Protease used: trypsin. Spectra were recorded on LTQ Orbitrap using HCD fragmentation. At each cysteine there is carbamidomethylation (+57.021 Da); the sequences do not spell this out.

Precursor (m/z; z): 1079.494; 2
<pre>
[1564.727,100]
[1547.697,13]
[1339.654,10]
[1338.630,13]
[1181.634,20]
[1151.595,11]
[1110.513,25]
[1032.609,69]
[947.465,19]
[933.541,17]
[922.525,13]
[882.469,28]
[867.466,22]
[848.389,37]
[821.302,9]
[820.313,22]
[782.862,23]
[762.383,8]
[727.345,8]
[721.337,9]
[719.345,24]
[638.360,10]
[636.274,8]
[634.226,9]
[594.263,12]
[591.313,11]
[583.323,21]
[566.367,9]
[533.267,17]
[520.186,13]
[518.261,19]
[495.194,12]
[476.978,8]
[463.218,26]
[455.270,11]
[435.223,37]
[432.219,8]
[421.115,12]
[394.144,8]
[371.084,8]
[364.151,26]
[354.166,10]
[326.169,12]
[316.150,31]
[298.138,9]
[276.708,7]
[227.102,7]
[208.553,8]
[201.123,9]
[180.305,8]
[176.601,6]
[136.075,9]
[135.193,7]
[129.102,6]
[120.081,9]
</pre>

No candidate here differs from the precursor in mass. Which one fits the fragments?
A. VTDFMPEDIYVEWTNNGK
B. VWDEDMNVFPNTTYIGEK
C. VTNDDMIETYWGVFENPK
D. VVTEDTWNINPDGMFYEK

A
How many b and y ions does each candidate match? 13 for A, 0 for B, 1 for C and 0 for D.

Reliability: 99%
Fragment assignments:
immonium F: 120.081
y1-H2O: 129.102
immonium Y: 136.075
b2: 201.123
internal-PE: 227.102
b3-H2O: 298.138
b3: 316.150
internal-TDF: 364.151
internal-DFM: 394.144
y4: 432.219
a4: 435.223
b4: 463.218
internal-TDFM: 495.194
y5: 533.267
b5: 594.263
y6: 719.345
y13++: 782.862
y7: 848.389
y8: 947.465
y9: 1110.513
y11: 1338.630
y13-NH3: 1547.697
y13: 1564.727